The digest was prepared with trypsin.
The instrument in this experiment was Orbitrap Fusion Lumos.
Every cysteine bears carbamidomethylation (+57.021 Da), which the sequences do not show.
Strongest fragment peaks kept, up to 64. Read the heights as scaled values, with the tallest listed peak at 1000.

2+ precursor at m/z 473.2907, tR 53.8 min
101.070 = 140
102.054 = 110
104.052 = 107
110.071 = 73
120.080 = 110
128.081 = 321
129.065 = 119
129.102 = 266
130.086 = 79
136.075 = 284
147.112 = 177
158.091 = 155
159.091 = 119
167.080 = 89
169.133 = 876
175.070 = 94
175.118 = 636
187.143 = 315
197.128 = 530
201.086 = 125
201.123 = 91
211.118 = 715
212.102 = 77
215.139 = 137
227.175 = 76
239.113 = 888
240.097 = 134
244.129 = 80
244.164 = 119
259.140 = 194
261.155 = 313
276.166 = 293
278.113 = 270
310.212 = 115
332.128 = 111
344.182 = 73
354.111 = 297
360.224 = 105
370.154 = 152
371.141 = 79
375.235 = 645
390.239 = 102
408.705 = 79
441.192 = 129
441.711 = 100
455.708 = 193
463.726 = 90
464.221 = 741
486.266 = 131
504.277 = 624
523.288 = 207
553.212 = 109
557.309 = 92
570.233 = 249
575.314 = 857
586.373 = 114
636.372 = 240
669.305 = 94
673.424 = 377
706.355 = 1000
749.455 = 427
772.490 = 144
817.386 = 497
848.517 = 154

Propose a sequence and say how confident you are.
PVILYVNK [99%]

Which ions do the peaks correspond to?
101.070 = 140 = none
102.054 = 110 = none
104.052 = 107 = none
110.071 = 73 = none
120.080 = 110 = none
128.081 = 321 = none
129.065 = 119 = none
129.102 = 266 = y1-H2O
130.086 = 79 = y1-NH3
136.075 = 284 = Y immonium
147.112 = 177 = y1
158.091 = 155 = none
159.091 = 119 = none
167.080 = 89 = none
169.133 = 876 = a2
175.070 = 94 = none
175.118 = 636 = none
187.143 = 315 = none
197.128 = 530 = b2
201.086 = 125 = none
201.123 = 91 = none
211.118 = 715 = none
212.102 = 77 = none
215.139 = 137 = none
227.175 = 76 = none
239.113 = 888 = none
240.097 = 134 = none
244.129 = 80 = y2-NH3
244.164 = 119 = none
259.140 = 194 = none
261.155 = 313 = y2
276.166 = 293 = none
278.113 = 270 = none
310.212 = 115 = b3
332.128 = 111 = none
344.182 = 73 = none
354.111 = 297 = none
360.224 = 105 = y3
370.154 = 152 = none
371.141 = 79 = none
375.235 = 645 = y6++
390.239 = 102 = internal-ILY
408.705 = 79 = none
441.192 = 129 = none
441.711 = 100 = none
455.708 = 193 = none
463.726 = 90 = none
464.221 = 741 = none
486.266 = 131 = none
504.277 = 624 = none
523.288 = 207 = y4
553.212 = 109 = none
557.309 = 92 = none
570.233 = 249 = none
575.314 = 857 = none
586.373 = 114 = none
636.372 = 240 = y5
669.305 = 94 = none
673.424 = 377 = none
706.355 = 1000 = none
749.455 = 427 = y6
772.490 = 144 = none
817.386 = 497 = none
848.517 = 154 = y7

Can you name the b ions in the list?
b2 and b3.